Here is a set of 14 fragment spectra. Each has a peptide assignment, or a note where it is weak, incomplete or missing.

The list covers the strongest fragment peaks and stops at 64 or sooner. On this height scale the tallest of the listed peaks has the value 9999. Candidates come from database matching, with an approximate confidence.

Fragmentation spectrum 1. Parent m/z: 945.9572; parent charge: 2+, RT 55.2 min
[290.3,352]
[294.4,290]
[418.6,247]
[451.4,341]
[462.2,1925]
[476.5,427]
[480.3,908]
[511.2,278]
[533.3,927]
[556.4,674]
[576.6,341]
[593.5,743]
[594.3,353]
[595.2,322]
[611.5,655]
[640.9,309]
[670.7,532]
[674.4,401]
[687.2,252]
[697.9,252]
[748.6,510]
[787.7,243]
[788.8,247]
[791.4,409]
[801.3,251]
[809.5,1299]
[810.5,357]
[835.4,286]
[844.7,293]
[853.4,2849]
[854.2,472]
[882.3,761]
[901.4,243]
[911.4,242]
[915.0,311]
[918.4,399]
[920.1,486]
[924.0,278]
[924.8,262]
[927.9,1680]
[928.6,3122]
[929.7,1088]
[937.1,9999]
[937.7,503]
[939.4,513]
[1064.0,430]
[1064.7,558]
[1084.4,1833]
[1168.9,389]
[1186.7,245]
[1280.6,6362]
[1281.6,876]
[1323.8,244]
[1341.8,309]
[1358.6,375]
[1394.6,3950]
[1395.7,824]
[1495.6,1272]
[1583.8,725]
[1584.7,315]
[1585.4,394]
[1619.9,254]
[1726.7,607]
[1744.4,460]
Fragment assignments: 290.3 (y2), 533.3 (y4), 809.5 (y6), 1084.4 (y8), 1280.6 (y10), 640.9 (y10^2+), 1394.6 (y11), 697.9 (y11^2+), 1495.6 (y12), 748.6 (y12^2+), 853.4 (y14^2+), 611.5 (b6), 1358.6 (b12), 791.4 (y6-H2O), 480.3 (b5-NH3), 593.5 (b6-H2O), 1583.8 (b14-H2O), 1726.7 (b15-H2O), 939.4 (a9), 937.1 (precursor-H2O^2+), 810.5 (y6 isotope), 1281.6 (y10 isotope), 1395.7 (y11 isotope)
Top candidate: QGPLTNPVC[Carbamidomethyl]DYLGWE[Methyl]K
Conf.: fairly confident
Next best: none
PTMs: carbamidomethylation on C9 and methylation on E15 | Explained intensity: 64%

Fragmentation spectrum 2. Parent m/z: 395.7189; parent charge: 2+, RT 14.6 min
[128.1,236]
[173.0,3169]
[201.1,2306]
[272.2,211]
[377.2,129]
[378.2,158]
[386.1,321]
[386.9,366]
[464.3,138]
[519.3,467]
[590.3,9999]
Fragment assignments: 519.3 (y5), 590.3 (y6), 201.1 (b2), 272.2 (b3), 173.0 (a2), 386.9 (precursor-H2O^2+)
Top candidate: SIAN[Deamidated]SVAK
Conf.: leaning
Next best: none

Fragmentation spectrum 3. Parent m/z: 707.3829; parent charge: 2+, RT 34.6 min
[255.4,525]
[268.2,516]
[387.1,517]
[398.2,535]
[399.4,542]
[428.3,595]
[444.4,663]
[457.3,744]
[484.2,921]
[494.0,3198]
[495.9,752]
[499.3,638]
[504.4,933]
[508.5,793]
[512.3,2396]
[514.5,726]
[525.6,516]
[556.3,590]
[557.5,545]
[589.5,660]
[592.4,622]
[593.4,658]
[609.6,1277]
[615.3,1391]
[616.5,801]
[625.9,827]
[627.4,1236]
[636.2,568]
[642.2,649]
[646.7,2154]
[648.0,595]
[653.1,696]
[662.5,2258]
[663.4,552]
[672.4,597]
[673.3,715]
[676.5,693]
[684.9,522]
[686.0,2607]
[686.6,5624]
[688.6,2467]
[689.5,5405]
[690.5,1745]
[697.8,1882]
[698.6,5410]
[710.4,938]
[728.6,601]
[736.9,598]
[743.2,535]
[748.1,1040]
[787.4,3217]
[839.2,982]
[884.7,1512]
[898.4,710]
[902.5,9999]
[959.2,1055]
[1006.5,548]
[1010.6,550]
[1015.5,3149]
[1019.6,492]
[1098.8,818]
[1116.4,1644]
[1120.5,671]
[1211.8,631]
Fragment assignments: 686.6 (y6), 787.4 (y7), 902.5 (y8), 1015.5 (y9), 1116.4 (y10), 615.3 (y11^2+), 399.4 (b4), 512.3 (b5), 627.4 (b6), 1010.6 (b10), 710.4 (b7-H2O), 1120.5 (b11-H2O), 484.2 (a5), 698.6 (precursor-H2O^2+)
Top candidate: IALTIDTPANQEK
Conf.: confident
Next best: none
PTMs: none | Explained intensity: 42%

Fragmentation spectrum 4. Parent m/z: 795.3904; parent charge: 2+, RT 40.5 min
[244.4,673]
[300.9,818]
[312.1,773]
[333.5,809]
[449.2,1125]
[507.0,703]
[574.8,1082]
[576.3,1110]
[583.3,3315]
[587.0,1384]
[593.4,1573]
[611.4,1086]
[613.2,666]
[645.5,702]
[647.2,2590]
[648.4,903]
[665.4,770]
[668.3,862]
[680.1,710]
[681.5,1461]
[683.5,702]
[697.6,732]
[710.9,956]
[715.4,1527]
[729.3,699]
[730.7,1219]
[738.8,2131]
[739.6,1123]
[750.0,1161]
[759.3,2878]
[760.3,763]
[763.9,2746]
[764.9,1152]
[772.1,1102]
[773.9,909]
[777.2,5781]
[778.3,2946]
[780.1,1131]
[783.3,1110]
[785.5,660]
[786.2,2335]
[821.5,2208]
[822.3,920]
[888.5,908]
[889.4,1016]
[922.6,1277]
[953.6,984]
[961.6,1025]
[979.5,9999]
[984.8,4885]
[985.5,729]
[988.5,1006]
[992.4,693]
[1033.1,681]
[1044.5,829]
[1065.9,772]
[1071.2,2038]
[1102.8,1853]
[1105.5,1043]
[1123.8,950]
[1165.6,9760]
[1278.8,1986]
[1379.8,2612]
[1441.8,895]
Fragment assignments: 333.5 (y3), 576.3 (y5), 647.2 (y6), 821.5 (y7), 922.6 (y8), 979.5 (y9), 1165.6 (y10), 583.3 (y10^2+), 1278.8 (y11), 1379.8 (y12), 312.1 (b3), 611.4 (b5), 668.3 (b6), 961.6 (y9-H2O), 593.4 (b5-H2O)
Top candidate: LPTIWGTC[Propionamide]ANEGTR
Conf.: leaning
Next best: none

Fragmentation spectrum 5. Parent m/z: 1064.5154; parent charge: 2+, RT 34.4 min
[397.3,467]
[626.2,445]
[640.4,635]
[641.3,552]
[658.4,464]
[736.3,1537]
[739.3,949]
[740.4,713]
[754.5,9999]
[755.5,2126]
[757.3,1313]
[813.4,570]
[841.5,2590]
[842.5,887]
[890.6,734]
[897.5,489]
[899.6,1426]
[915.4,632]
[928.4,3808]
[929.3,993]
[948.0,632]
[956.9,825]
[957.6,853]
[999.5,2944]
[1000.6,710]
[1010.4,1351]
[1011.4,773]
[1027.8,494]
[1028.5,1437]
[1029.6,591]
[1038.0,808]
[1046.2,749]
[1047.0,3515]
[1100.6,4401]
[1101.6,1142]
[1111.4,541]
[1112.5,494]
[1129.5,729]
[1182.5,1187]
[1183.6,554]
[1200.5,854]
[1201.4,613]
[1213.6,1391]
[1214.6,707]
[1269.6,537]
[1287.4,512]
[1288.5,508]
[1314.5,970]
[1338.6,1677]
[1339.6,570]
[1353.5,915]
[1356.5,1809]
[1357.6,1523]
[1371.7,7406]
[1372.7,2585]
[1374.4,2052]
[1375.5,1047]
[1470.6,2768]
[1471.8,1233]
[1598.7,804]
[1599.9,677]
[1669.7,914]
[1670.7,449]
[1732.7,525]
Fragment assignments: 397.3 (y3), 754.5 (y6), 841.5 (y7), 928.4 (y8), 999.5 (y9), 1100.6 (y10), 1213.6 (y11), 1314.5 (y12), 1371.7 (y13), 1470.6 (y14), 1598.7 (y15), 1669.7 (y16), 899.6 (y17^2+), 956.9 (y18^2+), 658.4 (b6), 757.3 (b7), 915.4 (b9), 1028.5 (b10), 1129.5 (b11), 1200.5 (b12), 890.6 (y17-H2O^2+), 948.0 (y18-H2O^2+), 739.3 (b7-H2O), 897.5 (b9-H2O), 1010.4 (b10-H2O), 1182.5 (b12-H2O), 1269.6 (b13-H2O), 736.3 (y6-H2O or y14^2+), 755.5 (y6 isotope), 842.5 (y7 isotope), 929.3 (y8 isotope), 1011.4 (b10-H2O isotope), 1029.6 (b10 isotope), 1101.6 (y10 isotope), 1201.4 (b12 isotope), 1214.6 (y11 isotope), 1372.7 (y13 isotope), 1599.9 (y15 isotope), 1670.7 (y16 isotope)
Top candidate: SQN[Deamidated]QAQVGTLTASSPPYSYK
Conf.: tentative
Next best: SQ[Deamidated]NQAQVGTLTASSPPYSYK (doubtful); SQNQ[Deamidated]AQVGTLTASSPPYSYK (doubtful); SQNQAQ[Deamidated]VGTLTASSPPYSYK (doubtful)
The peaks do not settle the modification site.

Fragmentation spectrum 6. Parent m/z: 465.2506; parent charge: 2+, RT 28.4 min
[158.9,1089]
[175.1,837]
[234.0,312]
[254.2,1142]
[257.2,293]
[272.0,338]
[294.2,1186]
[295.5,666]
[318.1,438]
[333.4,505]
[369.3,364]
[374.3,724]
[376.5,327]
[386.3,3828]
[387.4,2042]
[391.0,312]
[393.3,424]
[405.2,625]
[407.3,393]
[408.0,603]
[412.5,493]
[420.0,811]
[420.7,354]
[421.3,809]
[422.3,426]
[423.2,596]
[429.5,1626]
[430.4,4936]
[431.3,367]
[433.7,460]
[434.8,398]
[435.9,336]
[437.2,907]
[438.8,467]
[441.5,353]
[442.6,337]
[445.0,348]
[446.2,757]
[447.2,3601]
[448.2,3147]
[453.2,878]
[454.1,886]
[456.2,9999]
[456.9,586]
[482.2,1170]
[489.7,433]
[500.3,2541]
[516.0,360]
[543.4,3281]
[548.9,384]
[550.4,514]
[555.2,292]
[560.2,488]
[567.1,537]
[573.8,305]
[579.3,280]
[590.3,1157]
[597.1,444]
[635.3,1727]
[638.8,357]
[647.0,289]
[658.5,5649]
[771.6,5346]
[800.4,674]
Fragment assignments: 333.4 (y3), 430.4 (y4), 543.4 (y5), 658.5 (y6), 771.6 (y7), 386.3 (y7^2+), 387.4 (b4), 500.3 (b5), 254.2 (b3-H2O), 369.3 (b4-H2O), 456.2 (precursor-H2O^2+), 431.3 (y4 isotope)
Top candidate: ASLDIPGQ[Deamidated]K
Conf.: fairly confident
Next best: none
PTMs: deamidation on Q8 | Explained intensity: 52%

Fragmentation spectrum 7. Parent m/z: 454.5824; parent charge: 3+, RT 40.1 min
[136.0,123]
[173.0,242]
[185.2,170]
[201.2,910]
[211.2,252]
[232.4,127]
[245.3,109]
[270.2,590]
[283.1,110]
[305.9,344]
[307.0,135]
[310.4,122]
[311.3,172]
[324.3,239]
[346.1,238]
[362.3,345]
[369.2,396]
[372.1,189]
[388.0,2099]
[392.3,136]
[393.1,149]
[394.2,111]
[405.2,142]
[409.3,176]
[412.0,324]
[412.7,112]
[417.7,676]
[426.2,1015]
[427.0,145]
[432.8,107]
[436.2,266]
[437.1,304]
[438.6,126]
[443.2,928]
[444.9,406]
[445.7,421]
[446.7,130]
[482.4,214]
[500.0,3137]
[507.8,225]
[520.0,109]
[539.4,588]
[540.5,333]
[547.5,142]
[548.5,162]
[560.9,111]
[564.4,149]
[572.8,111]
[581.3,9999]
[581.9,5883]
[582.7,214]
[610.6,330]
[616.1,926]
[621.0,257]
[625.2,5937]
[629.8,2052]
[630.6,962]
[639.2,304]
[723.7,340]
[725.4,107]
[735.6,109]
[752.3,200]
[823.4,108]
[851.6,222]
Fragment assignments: 369.2 (y3), 482.4 (y4), 539.4 (y5), 610.6 (y6), 305.9 (y6^2+), 723.7 (y7), 362.3 (y7^2+), 851.6 (y8), 426.2 (y8^2+), 500.0 (y9^2+), 581.3 (y10^2+), 388.0 (y10^3+), 625.2 (y11^2+), 201.2 (b2), 616.1 (y11-H2O^2+)
Top candidate: LSYFQIAGIHGR
Conf.: confident
Next best: none
PTMs: none | Explained intensity: 58%

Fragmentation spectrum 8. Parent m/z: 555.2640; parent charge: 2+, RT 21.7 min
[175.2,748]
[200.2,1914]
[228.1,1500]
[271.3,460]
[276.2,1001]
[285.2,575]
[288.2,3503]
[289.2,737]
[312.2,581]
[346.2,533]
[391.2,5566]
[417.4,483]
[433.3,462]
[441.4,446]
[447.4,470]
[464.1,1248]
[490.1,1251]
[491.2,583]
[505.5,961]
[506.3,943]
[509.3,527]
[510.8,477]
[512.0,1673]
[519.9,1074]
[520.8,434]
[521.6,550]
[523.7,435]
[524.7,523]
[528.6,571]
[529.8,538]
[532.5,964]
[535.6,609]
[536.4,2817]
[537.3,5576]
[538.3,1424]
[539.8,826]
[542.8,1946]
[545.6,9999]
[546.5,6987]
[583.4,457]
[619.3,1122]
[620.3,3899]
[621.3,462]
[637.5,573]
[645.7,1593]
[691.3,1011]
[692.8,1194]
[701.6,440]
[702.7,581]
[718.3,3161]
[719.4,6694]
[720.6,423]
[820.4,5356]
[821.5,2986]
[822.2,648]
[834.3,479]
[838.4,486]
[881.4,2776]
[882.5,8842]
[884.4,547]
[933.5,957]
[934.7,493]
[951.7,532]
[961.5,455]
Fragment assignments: 175.2 (y1), 276.2 (y2), 620.3 (y5), 719.4 (y6), 882.5 (y7), 228.1 (b2), 391.2 (b3), 834.3 (b7), 200.2 (a2), 621.3 (y5 isotope), 720.6 (y6 isotope)
Top candidate: NLYVDN[Deamidated]NTR
Conf.: fairly confident
Next best: NLYVDNN[Deamidated]TR (doubtful)
The peaks do not settle the modification site.
PTMs: deamidation on N6 | Explained intensity: 29%

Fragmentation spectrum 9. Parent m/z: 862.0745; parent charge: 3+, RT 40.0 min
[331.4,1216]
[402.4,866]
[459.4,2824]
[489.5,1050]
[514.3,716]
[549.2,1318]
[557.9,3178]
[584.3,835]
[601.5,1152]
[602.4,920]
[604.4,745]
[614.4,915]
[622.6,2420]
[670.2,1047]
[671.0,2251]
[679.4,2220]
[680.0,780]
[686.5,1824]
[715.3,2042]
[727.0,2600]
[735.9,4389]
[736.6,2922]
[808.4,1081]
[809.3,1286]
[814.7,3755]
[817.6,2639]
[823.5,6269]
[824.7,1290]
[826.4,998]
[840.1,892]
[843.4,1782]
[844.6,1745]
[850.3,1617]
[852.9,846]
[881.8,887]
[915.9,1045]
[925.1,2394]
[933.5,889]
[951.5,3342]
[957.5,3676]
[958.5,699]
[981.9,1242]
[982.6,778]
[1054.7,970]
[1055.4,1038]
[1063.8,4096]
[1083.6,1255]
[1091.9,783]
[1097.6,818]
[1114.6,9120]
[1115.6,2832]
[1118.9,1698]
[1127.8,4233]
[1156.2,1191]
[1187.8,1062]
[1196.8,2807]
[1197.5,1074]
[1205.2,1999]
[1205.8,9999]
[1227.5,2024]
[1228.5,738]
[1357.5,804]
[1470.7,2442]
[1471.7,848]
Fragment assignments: 331.4 (y3), 402.4 (y4), 459.4 (y5), 622.6 (y6), 736.6 (y7), 823.5 (y8), 951.5 (y9), 1114.6 (y10), 557.9 (y10^2+), 814.7 (y15^2+), 957.5 (b8), 1357.5 (b12), 679.4 (b12^2+), 1470.7 (b13), 735.9 (b13^2+), 817.6 (b14^2+), 881.8 (b15^2+), 925.1 (b16^2+), 981.9 (b17^2+), 1063.8 (b18^2+), 1091.9 (b19^2+), 1127.8 (b20^2+), 1156.2 (b21^2+), 1205.8 (b22^2+), 604.4 (y6-H2O), 933.5 (y9-H2O), 1097.6 (y10-NH3), 727.0 (b13-H2O^2+), 1196.8 (b22-H2O^2+), 1054.7 (b18-H2O^2+ or b9-H2O), 1227.5 (y11 or b11-NH3), 824.7 (y8 isotope), 958.5 (b8 isotope), 1115.6 (y10 isotope), 1471.7 (b13 isotope)
Top candidate: SIDHNQYVN[Deamidated]GDLIYQSNYGAGVR
Conf.: leaning
Next best: SIDHN[Deamidated]QYVNGDLIYQSNYGAGVR (doubtful); SIDHNQ[Deamidated]YVNGDLIYQSNYGAGVR (doubtful)
The peaks do not settle the modification site.

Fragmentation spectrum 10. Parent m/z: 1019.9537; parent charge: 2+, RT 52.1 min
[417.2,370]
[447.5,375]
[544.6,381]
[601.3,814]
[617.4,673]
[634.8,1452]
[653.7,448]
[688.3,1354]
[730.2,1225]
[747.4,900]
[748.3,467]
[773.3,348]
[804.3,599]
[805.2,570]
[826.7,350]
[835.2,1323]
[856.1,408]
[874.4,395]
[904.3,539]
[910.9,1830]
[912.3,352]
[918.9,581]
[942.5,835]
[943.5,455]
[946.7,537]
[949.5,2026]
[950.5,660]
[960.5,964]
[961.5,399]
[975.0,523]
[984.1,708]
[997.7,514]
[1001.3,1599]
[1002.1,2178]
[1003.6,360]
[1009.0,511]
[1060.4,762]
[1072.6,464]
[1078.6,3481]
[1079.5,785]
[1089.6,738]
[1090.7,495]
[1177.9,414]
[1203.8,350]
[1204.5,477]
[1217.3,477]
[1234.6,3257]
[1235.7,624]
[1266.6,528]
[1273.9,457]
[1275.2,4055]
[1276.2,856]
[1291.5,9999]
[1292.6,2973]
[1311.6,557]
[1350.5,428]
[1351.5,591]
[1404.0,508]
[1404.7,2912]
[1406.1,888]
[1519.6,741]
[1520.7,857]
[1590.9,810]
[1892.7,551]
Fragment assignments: 601.3 (y5), 688.3 (y6), 835.2 (y7), 949.5 (y8), 1078.6 (y9), 1234.6 (y11), 1291.5 (y12), 1404.7 (y13), 1519.6 (y14), 1590.9 (y15), 910.9 (y17^2+), 946.7 (y18^2+), 1204.5 (b12), 1351.5 (b13), 1892.7 (b18), 1060.4 (y9-H2O), 617.4 (b6-H2O), 730.2 (b7-H2O), 1072.6 (b11-H2O), 950.5 (y8 isotope), 1079.5 (y9 isotope), 1235.7 (y11 isotope), 1292.6 (y12 isotope), 1520.7 (y14 isotope)
Top candidate: FAN[Deamidated]DADIGGVENFSGSFYK
Conf.: fairly confident
Next best: none
PTMs: deamidation on N3 | Explained intensity: 58%

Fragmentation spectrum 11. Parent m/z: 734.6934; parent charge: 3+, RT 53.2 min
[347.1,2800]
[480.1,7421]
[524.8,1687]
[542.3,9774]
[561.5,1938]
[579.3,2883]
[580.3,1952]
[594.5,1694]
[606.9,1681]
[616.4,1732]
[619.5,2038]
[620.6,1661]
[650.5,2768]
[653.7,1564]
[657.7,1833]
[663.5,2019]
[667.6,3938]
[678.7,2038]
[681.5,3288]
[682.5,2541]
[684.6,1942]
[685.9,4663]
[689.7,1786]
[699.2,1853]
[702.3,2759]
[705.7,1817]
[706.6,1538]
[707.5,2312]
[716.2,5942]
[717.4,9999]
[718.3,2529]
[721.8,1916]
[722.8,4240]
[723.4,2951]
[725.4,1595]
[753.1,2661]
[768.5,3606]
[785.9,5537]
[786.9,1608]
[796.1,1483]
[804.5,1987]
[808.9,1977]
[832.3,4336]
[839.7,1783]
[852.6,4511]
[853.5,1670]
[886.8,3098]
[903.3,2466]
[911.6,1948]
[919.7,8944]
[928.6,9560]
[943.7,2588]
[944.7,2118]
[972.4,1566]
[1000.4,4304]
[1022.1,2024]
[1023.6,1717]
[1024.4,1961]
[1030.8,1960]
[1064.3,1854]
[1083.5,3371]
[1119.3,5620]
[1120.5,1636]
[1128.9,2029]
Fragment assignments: 480.1 (y4), 681.5 (y6), 768.5 (y7), 1083.5 (y10), 542.3 (y10^2+), 606.9 (y11^2+), 650.5 (y12^2+), 685.9 (y13^2+), 808.9 (y15^2+), 928.6 (y18^2+), 1030.8 (y20^2+), 347.1 (b4), 832.3 (b9), 903.3 (b10), 1024.4 (b21^2+), 796.1 (b17-H2O^2+)
Top candidate: AAGFPAAFVASEPFASSNPNIH
Conf.: confident
Next best: none
PTMs: none | Explained intensity: 32%

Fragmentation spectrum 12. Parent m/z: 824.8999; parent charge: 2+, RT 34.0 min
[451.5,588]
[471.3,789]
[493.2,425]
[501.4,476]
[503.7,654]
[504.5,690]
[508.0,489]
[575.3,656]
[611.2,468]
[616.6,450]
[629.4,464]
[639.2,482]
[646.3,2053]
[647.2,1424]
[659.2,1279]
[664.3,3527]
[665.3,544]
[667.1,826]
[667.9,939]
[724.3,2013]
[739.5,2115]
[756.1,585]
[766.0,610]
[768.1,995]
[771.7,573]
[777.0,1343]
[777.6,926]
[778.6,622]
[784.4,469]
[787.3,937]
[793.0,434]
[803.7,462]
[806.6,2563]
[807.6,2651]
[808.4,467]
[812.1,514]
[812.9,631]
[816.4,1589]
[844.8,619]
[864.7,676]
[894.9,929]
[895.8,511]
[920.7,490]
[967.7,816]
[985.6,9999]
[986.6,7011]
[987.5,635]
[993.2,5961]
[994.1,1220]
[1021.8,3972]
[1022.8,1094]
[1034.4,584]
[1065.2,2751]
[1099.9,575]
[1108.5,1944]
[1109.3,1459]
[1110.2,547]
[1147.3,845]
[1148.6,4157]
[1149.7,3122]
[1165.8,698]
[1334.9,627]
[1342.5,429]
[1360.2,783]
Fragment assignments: 787.3 (y7), 985.6 (y9), 493.2 (y9^2+), 1148.6 (y10), 667.9 (y12^2+), 724.3 (y13^2+), 768.1 (y14^2+), 501.4 (b5), 664.3 (b6), 646.3 (b6-H2O), 1342.5 (b13-NH3), 665.3 (b6 isotope), 986.6 (y9 isotope), 1149.7 (y10 isotope)
Top candidate: NSIGQ[Deamidated]YPTGNINVDR
Conf.: fairly confident
Next best: N[Deamidated]SIGQYPTGNINVDR (doubtful)
The peaks do not settle the modification site.
PTMs: deamidation on Q5 | Explained intensity: 41%

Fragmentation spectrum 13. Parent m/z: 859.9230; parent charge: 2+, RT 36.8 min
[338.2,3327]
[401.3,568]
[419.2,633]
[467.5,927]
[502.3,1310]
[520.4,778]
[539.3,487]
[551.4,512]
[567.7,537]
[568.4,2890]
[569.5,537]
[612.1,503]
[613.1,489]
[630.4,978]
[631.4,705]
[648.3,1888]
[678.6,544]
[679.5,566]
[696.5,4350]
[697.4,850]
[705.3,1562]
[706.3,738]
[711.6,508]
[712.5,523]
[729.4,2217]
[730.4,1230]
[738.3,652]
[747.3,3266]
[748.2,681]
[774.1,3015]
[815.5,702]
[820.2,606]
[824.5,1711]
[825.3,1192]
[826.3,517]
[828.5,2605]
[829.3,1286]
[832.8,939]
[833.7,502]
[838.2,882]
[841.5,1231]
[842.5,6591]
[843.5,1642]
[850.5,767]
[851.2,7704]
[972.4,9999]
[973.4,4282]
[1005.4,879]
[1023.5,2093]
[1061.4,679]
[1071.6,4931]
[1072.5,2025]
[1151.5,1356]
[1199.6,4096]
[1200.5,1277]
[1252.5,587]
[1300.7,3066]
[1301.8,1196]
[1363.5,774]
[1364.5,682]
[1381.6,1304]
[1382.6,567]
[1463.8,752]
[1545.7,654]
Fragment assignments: 338.2 (y2), 568.4 (y4), 696.5 (y5), 972.4 (y7), 1071.6 (y8), 1199.6 (y9), 1300.7 (y10), 1463.8 (y11), 419.2 (b4), 520.4 (b5), 648.3 (b6), 747.3 (b7), 1023.5 (b9), 1151.5 (b10), 1252.5 (b11), 1381.6 (b12), 774.1 (y12-H2O^2+), 401.3 (b4-H2O), 502.3 (b5-H2O), 729.4 (b7-H2O), 842.5 (b8-H2O), 1005.4 (b9-H2O), 851.2 (precursor-H2O^2+), 569.5 (y4 isotope), 697.4 (y5 isotope), 748.2 (b7 isotope), 843.5 (b8-H2O isotope), 973.4 (y7 isotope), 1072.5 (y8 isotope), 1200.5 (y9 isotope), 1301.8 (y10 isotope), 1382.6 (b12 isotope)
Top candidate: PGTYTQVLYQTEYR
Conf.: confident
Next best: none
PTMs: none | Explained intensity: 75%

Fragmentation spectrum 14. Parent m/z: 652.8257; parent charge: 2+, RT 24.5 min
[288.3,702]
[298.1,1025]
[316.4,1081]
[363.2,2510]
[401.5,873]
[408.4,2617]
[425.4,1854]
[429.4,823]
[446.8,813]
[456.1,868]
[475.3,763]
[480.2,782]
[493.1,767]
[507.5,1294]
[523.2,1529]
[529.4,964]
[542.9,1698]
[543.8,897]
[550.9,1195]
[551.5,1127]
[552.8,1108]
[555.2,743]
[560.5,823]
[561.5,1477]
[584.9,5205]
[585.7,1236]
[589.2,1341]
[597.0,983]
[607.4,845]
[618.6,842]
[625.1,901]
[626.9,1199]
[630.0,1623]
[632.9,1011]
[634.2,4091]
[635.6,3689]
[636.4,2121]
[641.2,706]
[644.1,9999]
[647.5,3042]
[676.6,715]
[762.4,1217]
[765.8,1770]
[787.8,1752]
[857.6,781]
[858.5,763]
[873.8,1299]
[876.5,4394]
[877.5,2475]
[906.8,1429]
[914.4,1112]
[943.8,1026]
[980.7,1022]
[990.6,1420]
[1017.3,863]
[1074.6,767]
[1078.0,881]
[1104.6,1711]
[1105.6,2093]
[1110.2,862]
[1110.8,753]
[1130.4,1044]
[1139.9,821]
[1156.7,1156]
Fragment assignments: 560.5 (y6), 647.5 (y7), 762.4 (y8), 876.5 (y9), 1104.6 (y11), 316.4 (b3), 429.4 (b4), 1130.4 (b12), 298.1 (b3-H2O), 641.2 (b6-NH3), 644.1 (precursor-H2O^2+), 877.5 (y9 isotope)
Top candidate: VTN[Deamidated]LNDSGAGSLR
Conf.: fairly confident
Next best: none
PTMs: deamidation on N3 | Explained intensity: 29%

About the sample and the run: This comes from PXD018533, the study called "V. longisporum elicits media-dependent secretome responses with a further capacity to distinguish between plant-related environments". Taxonomy: Verticillium longisporum. Conditions of this sample: strain: Vl43; material: culture supernatant (exoproteome); medium: simulated xylem medium; time: 4 days in test medium after 4 days pre-culture. Proteins were subjected to digestion with trypsin. For these measurements the instrument was LTQ Orbitrap Velos and fragmentation was done by CID. Low-resolution MS/MS; allow 0.5 m/z on fragment masses.